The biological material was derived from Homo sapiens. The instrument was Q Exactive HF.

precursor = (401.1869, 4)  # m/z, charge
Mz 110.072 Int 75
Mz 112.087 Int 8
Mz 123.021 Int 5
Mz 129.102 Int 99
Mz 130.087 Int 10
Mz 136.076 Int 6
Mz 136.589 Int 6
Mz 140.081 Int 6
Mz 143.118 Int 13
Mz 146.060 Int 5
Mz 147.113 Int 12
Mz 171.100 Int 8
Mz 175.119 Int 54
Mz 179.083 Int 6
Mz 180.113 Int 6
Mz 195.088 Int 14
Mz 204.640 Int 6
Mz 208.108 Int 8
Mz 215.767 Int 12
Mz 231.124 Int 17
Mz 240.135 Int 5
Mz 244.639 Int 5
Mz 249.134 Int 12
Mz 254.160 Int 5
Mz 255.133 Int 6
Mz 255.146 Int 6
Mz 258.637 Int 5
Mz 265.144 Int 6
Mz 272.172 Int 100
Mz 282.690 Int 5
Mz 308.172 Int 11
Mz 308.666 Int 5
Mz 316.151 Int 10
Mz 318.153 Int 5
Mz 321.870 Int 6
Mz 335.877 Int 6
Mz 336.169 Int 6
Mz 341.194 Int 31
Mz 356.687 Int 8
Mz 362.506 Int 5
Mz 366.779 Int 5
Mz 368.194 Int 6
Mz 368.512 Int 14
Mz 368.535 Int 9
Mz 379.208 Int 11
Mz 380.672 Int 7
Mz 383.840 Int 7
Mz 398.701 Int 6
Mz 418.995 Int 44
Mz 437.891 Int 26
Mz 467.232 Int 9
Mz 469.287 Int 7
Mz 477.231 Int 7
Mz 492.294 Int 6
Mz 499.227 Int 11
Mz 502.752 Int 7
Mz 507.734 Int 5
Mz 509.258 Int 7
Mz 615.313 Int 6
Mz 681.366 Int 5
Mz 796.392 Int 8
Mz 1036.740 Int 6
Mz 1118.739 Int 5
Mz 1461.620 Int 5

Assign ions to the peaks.
y1 (175.119) | y2 (272.172) | y2(2+) (136.589) | b5(2+) (254.160) | y2-17 (255.146) | y3-98 (341.194) | y3-98(2+) (171.100) | y4-98 (469.287) | y5-98(2+) (308.666) | y8-98(2+) (499.227) | b2-17 (249.134) | int(HGL) (308.172) | int(HGLA) (379.208) | imm H (110.072) | imm R-17 (112.087)

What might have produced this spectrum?
KHGLAHDEM[+15.9949]KS[+79.9663]PR (prob. 99%)

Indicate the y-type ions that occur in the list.
y1 and y2.

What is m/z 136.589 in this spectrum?
The ion y2(2+) accounts for m/z 136.589: the last 2 residues (PR), charge 2+.

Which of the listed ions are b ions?
b5.